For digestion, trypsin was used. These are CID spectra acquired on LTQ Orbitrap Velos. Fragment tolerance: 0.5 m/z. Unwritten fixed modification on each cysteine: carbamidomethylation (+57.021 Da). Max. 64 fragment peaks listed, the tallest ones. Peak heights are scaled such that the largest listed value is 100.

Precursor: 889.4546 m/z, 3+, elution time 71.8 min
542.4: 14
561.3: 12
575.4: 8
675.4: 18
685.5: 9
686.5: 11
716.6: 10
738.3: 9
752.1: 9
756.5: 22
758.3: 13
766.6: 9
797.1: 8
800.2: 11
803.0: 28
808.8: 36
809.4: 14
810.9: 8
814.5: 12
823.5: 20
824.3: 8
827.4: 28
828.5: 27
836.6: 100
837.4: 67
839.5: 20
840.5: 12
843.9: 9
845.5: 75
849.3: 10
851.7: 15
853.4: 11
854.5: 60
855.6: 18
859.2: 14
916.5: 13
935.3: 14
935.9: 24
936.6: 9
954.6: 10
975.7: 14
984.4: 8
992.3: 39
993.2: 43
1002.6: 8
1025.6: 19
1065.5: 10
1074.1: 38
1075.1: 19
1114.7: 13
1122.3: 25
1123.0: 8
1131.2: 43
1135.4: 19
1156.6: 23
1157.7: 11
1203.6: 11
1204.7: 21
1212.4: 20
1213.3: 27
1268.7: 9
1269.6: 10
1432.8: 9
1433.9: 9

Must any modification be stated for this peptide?
Yes, this peptide has a heavy SILAC label on K16, a heavy SILAC label on K18 and a heavy SILAC label on K22.

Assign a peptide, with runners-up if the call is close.
LEYNYNSHNVYIMADK(+8.01)QK(+8.01)NGIK(+8.01) (secure)

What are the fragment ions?
575.4 is y5, 716.6 is y18+++ or y12++, 766.6 is y13++, 797.1 is b6, 808.8 is y20+++, 823.5 is y14++, 839.5 is y7, 840.5 is y7 13C, 935.9 is y16++, 936.6 is y8-H2O, 954.6 is y8, 992.3 is y17++, 1025.6 is y9, 1074.1 is y18++, 1114.7 is b18++, 1131.2 is y19++, 1135.4 is b9, 1156.6 is y10, 1157.7 is y10 13C, 1269.6 is y11, 1432.8 is y12, 1433.9 is y12 13C